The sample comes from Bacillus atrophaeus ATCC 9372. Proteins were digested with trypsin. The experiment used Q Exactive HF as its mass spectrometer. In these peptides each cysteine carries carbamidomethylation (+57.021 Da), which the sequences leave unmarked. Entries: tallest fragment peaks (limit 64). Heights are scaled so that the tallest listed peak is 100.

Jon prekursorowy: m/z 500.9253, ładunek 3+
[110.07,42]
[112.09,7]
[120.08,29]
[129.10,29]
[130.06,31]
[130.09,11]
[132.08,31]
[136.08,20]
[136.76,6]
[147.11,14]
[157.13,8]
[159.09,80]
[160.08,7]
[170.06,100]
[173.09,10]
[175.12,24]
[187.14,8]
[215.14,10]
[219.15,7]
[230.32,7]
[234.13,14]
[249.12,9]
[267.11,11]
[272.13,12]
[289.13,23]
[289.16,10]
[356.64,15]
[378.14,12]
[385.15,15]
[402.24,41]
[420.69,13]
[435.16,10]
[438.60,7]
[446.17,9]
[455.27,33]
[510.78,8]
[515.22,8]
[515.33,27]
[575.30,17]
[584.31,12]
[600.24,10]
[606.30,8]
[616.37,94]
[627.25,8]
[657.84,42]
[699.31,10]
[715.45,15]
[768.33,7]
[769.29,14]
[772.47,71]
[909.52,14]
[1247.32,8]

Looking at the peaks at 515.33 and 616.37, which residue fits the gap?
Peak-to-peak difference 101.04; matches threonine (T), residue mass 101.05.

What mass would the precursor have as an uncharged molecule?
1499.754 Da, from (m/z − 1.00728) × 3.

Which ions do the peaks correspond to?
{"175.12": "y1 +R", "289.16": "y2 +N", "402.24": "y3 +I", "515.33": "y4 +I", "616.37": "y5 +T", "715.45": "y6 +V", "772.47": "y7 +G", "909.52": "y8 +H", "455.27": "y8++", "584.31": "y10++ +EE", "657.84": "y11++ +F", "272.13": "y2-NH3", "510.78": "y9-H2O++", "575.30": "y10-H2O++", "187.14": "internal TI-CO", "215.14": "internal TI", "267.11": "internal EH", "110.07": "Imm-H", "112.09": "Imm-R-NH3", "120.08": "Imm-F", "159.09": "Imm-W"}

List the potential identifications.
WFEEHGVTIINR 99%

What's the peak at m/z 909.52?
The ion observed at m/z 909.52 is y8. It represents the last 8 residues (HGVTIINR), charge 1+.

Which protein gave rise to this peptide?
NADH dehydrogenase (BATR1942_13920, A0ABM5M0G5), residues 193 to 204.